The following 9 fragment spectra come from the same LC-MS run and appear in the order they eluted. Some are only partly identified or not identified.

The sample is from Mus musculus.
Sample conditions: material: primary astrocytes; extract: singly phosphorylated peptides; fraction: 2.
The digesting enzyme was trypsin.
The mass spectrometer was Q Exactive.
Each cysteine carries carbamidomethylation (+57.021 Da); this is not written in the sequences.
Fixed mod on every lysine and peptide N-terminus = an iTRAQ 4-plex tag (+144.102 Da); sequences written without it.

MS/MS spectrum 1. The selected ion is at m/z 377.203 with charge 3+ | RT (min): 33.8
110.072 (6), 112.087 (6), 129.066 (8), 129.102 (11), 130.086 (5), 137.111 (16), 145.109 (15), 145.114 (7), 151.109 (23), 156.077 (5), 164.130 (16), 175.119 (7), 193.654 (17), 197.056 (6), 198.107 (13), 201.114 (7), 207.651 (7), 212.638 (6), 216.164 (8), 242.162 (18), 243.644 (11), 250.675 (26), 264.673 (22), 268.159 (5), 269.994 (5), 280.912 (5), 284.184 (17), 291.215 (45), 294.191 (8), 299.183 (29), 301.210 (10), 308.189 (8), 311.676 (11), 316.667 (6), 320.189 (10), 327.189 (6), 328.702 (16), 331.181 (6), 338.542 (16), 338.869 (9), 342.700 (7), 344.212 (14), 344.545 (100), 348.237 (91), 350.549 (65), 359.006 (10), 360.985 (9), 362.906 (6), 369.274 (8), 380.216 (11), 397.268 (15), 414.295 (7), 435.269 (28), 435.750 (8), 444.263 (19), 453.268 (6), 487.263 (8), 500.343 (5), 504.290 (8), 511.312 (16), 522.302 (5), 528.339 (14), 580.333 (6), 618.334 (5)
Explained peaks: {"291.215": "y1", "348.237": "y2", "435.269": "y3", "301.210": "b1", "151.109": "b1^2", "414.295": "b2", "207.651": "b2^2", "528.339": "b3", "264.673": "b3^2", "504.290": "y4-H3PO4", "618.334": "y5-H3PO4", "397.268": "b2-NH3", "511.312": "b3-NH3", "299.183": "b4-H3PO4^2", "342.700": "b5-H3PO4^2", "500.343": "a3", "344.545": "precursor-H3PO4^3", "112.087": "immonium R-NH3", "145.109": "intact tag"}
Interpretation: RINS(ph)SGK, probability 95%
Mods: phosphorylation on S4; Chemical formula: C38[13C]6H81N14[15N]2O16P; Protein: Mesoderm induction early response protein 1 (Mier1, Q5UAK0); Observed mass: 1128.587 Da

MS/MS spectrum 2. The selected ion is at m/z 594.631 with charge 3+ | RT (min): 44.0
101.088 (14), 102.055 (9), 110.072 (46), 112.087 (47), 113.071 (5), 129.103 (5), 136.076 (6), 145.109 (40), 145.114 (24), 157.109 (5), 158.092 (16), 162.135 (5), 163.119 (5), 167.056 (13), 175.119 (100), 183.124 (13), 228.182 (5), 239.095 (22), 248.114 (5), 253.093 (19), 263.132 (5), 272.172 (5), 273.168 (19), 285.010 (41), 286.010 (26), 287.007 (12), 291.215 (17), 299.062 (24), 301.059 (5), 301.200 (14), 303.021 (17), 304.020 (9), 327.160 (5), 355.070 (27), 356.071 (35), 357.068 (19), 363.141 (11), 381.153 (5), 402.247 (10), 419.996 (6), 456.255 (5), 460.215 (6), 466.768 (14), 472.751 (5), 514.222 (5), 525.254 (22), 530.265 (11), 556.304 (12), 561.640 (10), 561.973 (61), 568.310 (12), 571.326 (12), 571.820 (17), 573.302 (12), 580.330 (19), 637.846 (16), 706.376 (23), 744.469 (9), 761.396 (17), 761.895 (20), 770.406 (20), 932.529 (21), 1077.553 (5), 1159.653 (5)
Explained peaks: {"175.119": "y1", "273.168": "b1", "525.254": "b3", "263.132": "b3^2", "327.160": "b4^2", "556.304": "b7^2", "157.109": "y1-H2O", "158.092": "y1-NH3", "460.215": "y4-H3PO4", "573.302": "y5-H3PO4", "932.529": "y7-H3PO4", "466.768": "y7-H3PO4^2", "1159.653": "y9-H3PO4", "580.330": "y9-H3PO4^2", "637.846": "y10-H3PO4^2", "706.376": "y11-H3PO4^2", "561.973": "precursor-H3PO4^3", "381.153": "internal HDQ", "102.055": "immonium E", "110.072": "immonium H", "112.087": "immonium R-NH3", "145.109": "intact tag"}
Interpretation: QHDQVSKISS(ph)ER, probability 55% or QHDQVSKIS(ph)SER, probability 40%
Protein: Ankycorbin (Rai14, Q9EP71); Observed mass: 1780.871 Da

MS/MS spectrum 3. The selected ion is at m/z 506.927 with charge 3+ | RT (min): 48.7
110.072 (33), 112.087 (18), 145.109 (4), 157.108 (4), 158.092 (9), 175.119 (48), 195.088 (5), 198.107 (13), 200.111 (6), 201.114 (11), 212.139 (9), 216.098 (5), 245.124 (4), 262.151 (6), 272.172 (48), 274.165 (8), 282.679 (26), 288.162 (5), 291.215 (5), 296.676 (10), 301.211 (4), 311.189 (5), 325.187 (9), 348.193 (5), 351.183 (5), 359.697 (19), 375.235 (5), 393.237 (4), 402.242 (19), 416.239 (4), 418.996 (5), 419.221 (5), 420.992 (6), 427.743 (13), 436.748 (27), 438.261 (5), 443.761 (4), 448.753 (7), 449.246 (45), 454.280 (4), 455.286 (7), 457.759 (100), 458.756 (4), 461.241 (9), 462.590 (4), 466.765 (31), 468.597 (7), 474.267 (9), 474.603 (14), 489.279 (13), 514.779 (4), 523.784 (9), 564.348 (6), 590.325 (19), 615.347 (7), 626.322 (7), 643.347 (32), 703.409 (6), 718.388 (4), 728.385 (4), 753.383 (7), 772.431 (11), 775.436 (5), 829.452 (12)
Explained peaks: {"175.119": "y1", "262.151": "y2", "375.235": "y3", "489.279": "y4", "590.325": "y5", "703.409": "y6", "301.211": "b1", "455.286": "b3", "296.676": "b4^2", "325.187": "b5^2", "157.108": "y1-H2O", "158.092": "y1-NH3", "245.124": "y2-NH3", "772.431": "y7-H3PO4", "829.452": "y8-H3PO4", "438.261": "b3-NH3", "288.162": "b4-NH3^2", "718.388": "b6-H3PO4", "359.697": "b6-H3PO4^2", "416.239": "b7-H3PO4^2", "466.765": "b8-H3PO4^2", "523.784": "b9-H3PO4^2", "474.267": "precursor-H3PO4^3", "110.072": "immonium H", "112.087": "immonium R-NH3", "145.109": "intact tag", "474.603": "precursor-H3PO4^3+i"}
Interpretation: RPGHGS(ph)LTNISR, probability 99%
Mods: phosphorylation on S6; Chemical formula: C57[13C]3H104N22[15N]O21P; Protein: SLIT-ROBO Rho GTPase-activating protein 1 (Srgap1, Q91Z69); Observed mass: 1517.759 Da

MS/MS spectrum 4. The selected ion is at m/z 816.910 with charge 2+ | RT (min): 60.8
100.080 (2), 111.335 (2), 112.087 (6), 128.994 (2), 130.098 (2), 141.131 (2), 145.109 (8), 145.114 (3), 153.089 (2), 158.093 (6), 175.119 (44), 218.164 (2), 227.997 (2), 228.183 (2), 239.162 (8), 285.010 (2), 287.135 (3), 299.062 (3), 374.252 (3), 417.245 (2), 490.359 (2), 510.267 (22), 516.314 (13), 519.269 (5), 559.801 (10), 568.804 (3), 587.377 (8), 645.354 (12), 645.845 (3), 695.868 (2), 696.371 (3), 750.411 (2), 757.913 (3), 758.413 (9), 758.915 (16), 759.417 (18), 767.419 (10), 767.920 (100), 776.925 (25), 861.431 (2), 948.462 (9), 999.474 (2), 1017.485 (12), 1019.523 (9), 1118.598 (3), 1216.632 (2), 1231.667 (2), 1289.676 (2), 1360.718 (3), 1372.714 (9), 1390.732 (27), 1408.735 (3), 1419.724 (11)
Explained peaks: {"175.119": "y1", "417.245": "y3", "516.314": "y4", "645.354": "y5", "861.431": "y7", "948.462": "y8", "158.093": "y1-NH3", "287.135": "y2-NH3", "1017.485": "y9-H3PO4", "1289.676": "y10-H3PO4", "587.377": "b3-H3PO4", "1019.523": "b7-H3PO4", "510.267": "b7-H3PO4^2", "1118.598": "b8-H3PO4", "559.801": "b8-H3PO4^2", "1231.667": "b9-H3PO4", "1360.718": "b10-H3PO4", "218.164": "a1", "490.359": "a2", "767.920": "precursor-H3PO4^2", "112.087": "immonium R-NH3", "145.109": "intact tag"}
Interpretation: TKS(ph)SSEEVLER, probability 95%
Mods: phosphorylation on S3; Chemical formula: C59[13C]6H114N17[15N]2O27P; Protein: Sodium/hydrogen exchanger 7 (Slc9a7, Q8BLV3); Observed mass: 1631.805 Da

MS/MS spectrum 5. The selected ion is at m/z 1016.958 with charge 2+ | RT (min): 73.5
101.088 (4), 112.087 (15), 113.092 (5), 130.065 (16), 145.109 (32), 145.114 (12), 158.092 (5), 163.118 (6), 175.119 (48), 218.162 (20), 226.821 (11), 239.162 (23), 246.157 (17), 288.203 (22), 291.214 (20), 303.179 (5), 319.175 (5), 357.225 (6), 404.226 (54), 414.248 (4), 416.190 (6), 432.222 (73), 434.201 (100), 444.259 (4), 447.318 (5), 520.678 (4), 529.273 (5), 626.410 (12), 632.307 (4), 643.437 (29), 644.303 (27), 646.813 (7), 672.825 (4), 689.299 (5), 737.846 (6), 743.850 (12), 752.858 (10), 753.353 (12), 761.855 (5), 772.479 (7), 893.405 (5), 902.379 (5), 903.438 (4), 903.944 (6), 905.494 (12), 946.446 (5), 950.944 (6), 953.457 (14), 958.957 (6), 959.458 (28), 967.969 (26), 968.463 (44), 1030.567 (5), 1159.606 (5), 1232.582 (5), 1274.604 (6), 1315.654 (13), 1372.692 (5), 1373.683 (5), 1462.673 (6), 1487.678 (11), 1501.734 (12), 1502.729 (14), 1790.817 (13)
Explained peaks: {"291.214": "y1", "447.318": "y2", "643.437": "y4", "772.479": "y5", "1030.567": "y7", "1159.606": "y8", "319.175": "b2", "434.201": "b3", "626.410": "y4-NH3", "1315.654": "y10-H3PO4", "1501.734": "y11-H3PO4", "416.190": "b3-H2O", "689.299": "b5-H2O", "967.969": "precursor-H3PO4^2", "112.087": "immonium R-NH3", "145.109": "intact tag", "968.463": "precursor-H3PO4^2+i", "1502.729": "y11-H3PO4+i"}
Interpretation: SSDWSS(ph)EEEEPVRK, probability 55% or SSDWS(ph)SEEEEPVRK, probability 40%
Protein: Atlastin-1 (Atl1, Q8BH66); Observed mass: 2031.901 Da

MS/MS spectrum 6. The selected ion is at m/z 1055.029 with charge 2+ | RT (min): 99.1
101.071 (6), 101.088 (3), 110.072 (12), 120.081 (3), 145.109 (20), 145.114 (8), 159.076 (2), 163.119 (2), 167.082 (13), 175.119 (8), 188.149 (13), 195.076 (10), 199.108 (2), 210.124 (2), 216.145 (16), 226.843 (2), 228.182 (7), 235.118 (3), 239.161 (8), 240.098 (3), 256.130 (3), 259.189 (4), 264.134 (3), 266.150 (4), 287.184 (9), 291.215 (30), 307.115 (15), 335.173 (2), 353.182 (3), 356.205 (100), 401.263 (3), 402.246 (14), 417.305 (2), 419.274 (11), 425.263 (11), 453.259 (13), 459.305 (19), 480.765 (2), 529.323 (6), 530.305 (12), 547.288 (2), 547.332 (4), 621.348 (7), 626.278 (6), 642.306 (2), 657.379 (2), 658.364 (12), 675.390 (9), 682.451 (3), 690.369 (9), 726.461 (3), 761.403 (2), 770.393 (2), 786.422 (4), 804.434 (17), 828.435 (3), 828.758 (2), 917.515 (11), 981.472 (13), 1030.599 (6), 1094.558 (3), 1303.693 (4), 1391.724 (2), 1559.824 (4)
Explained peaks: {"291.215": "y1", "419.274": "y2", "547.332": "y3", "675.390": "y4", "804.434": "y5", "917.515": "y6", "1030.599": "y7", "1303.693": "y10", "828.435": "y14^2", "216.145": "b1", "287.184": "b2", "401.263": "y2-H2O", "402.246": "y2-NH3", "529.323": "y3-H2O", "530.305": "y3-NH3", "657.379": "y4-H2O", "658.364": "y4-NH3", "786.422": "y5-H2O", "356.205": "b3-H3PO4", "453.259": "b4-H3PO4", "621.348": "b6-H3PO4", "981.472": "b10-H3PO4", "1094.558": "b11-H3PO4", "188.149": "a1", "259.189": "a2", "159.076": "internal AS", "256.130": "internal PAS", "266.150": "internal PPA", "353.182": "internal PPAS", "101.071": "immonium Q", "145.109": "intact tag"}
Interpretation: AAS(ph)PPASASDLIEQQQK, probability 99%
Mods: phosphorylation on S3; Chemical formula: C81[13C]6H146N23[15N]2O33P; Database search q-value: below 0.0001; Protein: Striatin-interacting protein 1 (Strip1, Q8C079); Observed mass: 2108.043 Da

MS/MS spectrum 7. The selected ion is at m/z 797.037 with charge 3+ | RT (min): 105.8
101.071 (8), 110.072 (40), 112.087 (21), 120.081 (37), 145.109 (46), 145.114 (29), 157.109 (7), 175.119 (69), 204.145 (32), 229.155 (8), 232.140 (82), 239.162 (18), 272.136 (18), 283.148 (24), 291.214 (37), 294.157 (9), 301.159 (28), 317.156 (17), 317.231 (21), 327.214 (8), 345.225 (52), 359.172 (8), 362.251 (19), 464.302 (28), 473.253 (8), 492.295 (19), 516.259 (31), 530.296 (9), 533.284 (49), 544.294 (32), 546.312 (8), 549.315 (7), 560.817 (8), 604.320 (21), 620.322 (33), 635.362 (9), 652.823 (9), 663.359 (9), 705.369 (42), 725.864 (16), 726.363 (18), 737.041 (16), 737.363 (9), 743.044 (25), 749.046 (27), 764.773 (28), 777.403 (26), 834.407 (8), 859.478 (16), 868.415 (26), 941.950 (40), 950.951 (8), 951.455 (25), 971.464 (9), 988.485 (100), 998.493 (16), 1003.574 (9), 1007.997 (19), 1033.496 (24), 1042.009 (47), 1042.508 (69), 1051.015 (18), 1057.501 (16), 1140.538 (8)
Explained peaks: {"175.119": "y1", "533.284": "y4", "604.320": "y5", "705.369": "y6", "834.407": "y7", "988.485": "y9", "232.140": "b1", "345.225": "b2", "492.295": "b3", "549.315": "b4", "663.359": "b5", "777.403": "b6", "544.294": "b9^2", "157.109": "y1-H2O", "272.136": "y2-NH3", "516.259": "y4-NH3", "971.464": "y9-NH3", "1057.501": "y10-H3PO4", "327.214": "b2-H2O", "204.145": "a1", "317.231": "a2", "464.302": "a3", "635.362": "a5", "359.172": "internal PFN", "112.087": "immonium R-NH3", "120.081": "immonium F", "145.109": "intact tag"}
Interpretation: SIFGNNPGRM(ox)S(ph)PGETAPFNR, probability 99%
Mods: oxidation on M10 and phosphorylation on S11; Chemical formula: C96[13C]3H154N30[15N]O34PS; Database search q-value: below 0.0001; Protein: 1-phosphatidylinositol 4,5-bisphosphate phosphodiesterase epsilon-1 (Plce1, Q8K4S1); Observed mass: 2388.089 Da

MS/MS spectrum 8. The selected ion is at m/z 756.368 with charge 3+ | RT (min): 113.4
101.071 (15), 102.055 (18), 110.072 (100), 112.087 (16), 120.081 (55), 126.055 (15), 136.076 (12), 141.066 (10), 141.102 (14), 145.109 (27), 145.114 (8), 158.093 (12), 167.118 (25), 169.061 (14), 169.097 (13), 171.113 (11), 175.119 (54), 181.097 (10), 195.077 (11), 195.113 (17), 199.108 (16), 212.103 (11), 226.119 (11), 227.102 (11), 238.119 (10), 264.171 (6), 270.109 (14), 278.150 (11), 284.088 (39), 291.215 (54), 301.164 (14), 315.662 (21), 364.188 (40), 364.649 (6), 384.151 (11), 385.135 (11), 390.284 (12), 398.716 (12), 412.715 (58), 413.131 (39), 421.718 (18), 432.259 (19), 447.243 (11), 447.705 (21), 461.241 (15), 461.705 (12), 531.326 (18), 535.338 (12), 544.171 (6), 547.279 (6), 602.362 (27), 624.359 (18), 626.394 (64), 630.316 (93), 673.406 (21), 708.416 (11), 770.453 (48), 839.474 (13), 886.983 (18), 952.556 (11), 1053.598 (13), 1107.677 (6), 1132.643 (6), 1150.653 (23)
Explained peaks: {"175.119": "y1", "432.259": "y4", "531.326": "y5", "602.362": "y6", "673.406": "y7", "770.453": "y8", "547.279": "b3", "364.649": "b4^2", "461.705": "b6^2", "158.093": "y1-NH3", "839.474": "y9-H3PO4", "952.556": "y10-H3PO4", "1053.598": "y11-H3PO4", "1150.653": "y12-H3PO4", "624.359": "y13-H3PO4^2", "630.316": "b4-H3PO4", "315.662": "b4-H3PO4^2", "364.188": "b5-H3PO4^2", "412.715": "b6-H3PO4^2", "461.241": "b7-H3PO4^2", "112.087": "immonium R-NH3", "145.109": "intact tag"}
Interpretation: MDRT(ph)PPPPTLS(ph)PAAVTVGR, probability 99%
Mods: phosphorylation on T4 and phosphorylation on S11; Chemical formula: C89[13C]3H157N26[15N]O33P2S; Protein: Polyhomeotic-like protein 3 (Phc3, Q8CHP6); Observed mass: 2266.082 Da

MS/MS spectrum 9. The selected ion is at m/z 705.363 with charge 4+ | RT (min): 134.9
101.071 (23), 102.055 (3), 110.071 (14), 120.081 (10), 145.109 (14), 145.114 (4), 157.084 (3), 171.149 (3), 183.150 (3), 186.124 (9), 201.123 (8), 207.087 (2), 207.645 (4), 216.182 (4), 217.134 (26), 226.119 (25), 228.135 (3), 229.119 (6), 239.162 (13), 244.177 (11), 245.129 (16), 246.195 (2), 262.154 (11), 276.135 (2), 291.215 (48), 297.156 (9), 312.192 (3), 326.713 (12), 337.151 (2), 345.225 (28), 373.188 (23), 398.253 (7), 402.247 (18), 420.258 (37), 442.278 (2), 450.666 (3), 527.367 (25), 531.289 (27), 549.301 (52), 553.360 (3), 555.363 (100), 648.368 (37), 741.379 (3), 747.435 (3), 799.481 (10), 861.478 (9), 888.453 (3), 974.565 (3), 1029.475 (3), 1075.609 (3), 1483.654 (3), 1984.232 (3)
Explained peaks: {"291.215": "y1", "420.258": "y2", "549.301": "y3", "648.368": "y4", "747.435": "y5", "861.478": "y6", "974.565": "y7", "1075.609": "y8", "244.177": "b1", "345.225": "b2", "442.278": "b3", "555.363": "b4", "799.481": "b6", "402.247": "y2-H2O", "531.289": "y3-H2O", "216.182": "a1", "527.367": "a4", "201.123": "internal VE-CO", "217.134": "internal PF-CO", "226.119": "internal QP", "228.135": "internal LN", "229.119": "internal VE", "245.129": "internal PF", "276.135": "internal FQ", "297.156": "internal PQA", "312.192": "internal TPL", "373.188": "internal PFQ", "101.071": "immonium Q", "102.055": "immonium E", "110.071": "immonium H", "120.081": "immonium F", "145.109": "intact tag"}
Interpretation: VTPLPFQPQASS(ph)HETLNVVEEK, probability 50% or VTPLPFQPQAS(ph)SHETLNVVEEK, probability 50%
Protein: Band 4.1-like protein 2 (Epb41l2, O70318); Observed mass: 2817.423 Da